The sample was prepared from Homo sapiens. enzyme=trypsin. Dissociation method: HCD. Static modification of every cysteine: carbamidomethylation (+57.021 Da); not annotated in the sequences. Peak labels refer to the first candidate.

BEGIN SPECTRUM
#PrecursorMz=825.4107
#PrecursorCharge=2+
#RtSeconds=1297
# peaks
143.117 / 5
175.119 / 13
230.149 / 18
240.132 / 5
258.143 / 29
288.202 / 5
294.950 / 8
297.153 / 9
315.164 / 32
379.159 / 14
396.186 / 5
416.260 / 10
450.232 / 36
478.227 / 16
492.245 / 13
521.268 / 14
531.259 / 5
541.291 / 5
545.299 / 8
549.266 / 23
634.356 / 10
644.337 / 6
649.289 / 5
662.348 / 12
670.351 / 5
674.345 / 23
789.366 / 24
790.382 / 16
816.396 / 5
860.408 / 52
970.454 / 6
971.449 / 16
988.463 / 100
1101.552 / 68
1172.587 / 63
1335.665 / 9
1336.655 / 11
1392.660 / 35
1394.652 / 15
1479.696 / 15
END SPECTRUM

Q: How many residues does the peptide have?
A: The peptide is 14 residues long.

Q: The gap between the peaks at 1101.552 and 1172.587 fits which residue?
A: Difference 71.035, in line with alanine (A) (residue mass 71.037).

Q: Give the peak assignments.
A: y1 175.119, y2 288.202, y3 416.260, y4 545.299, y5 674.345, y6 789.366, y7 860.408, y8 988.463, y9 1101.552, y10 1172.587, y11 1335.665, y12 1392.660, y13 1479.696, b2 258.143, b3 315.164, b4 478.227, b5 549.266, b6 662.348, y8-H2O 970.454, y8-NH3 971.449, b2-H2O 240.132, b3-H2O 297.153, b5-H2O 531.259, b6-H2O 644.337, a1 143.117, a2 230.149, a4 450.232, a5 521.268, a6 634.356, prec-H2O++ 816.396, internal-SGYA 379.159

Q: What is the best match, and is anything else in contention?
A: {"[Acetyl]-KSGYAIQADEEQLR": "high"}

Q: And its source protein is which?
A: Nucleoporin p54 (NUP54, Q7Z3B4), residues 398 to 411.

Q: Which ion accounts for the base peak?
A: It is y8 at m/z 988.463: the last 8 residues (QADEEQLR), charge 1+.